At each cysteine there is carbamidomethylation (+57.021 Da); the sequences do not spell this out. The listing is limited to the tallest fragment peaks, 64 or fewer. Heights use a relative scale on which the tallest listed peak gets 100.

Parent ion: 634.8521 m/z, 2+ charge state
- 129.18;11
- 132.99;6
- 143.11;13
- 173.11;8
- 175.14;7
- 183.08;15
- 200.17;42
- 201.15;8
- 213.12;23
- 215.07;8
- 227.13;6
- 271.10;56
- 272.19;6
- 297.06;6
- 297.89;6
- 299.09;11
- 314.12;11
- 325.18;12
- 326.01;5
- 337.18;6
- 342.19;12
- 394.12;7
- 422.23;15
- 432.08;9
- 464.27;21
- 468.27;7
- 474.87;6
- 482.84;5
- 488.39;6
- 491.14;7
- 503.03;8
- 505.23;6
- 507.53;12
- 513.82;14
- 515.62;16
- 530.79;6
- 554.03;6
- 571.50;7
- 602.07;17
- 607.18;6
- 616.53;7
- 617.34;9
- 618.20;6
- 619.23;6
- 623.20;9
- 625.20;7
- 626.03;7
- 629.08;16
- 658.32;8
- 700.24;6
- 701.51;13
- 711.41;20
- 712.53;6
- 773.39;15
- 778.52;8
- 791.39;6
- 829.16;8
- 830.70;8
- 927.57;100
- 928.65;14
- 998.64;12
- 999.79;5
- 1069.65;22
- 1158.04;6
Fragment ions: 175.14 [y1 +R] | 701.51 [y7] | 927.57 [y9 +PE] | 464.27 [y9^2] | 998.64 [y10 +A] | 1069.65 [y11 +A] | 200.17 [b2 +AQ] | 271.10 [b3 +A] | 342.19 [b4 +A] | 183.08 [b2-NH3] | 325.18 [b4-NH3] | 422.23 [b5-NH3] | 928.65 [y9+i] | 999.79 [y10+i]
Proposed peptides:
1. AQAAPEVAVTGVR | confident
Calculated mass: 1267.6884 Da; Error: +0.9 ppm; Matched intensity: 44%; Bonds covered: 5 of 12; Observed mass: 1267.690 Da

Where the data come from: The sample comes from Methylorubrum extorquens PA1. Conditions of this sample: strain: PA1; material: bacterial cells; setting: in planta (Arabidopsis thaliana phyllosphere). The proteins were cleaved with trypsin. Acquired on Orbitrap Fusion with HCD. Fragment m/z values are accurate only to about 0.5.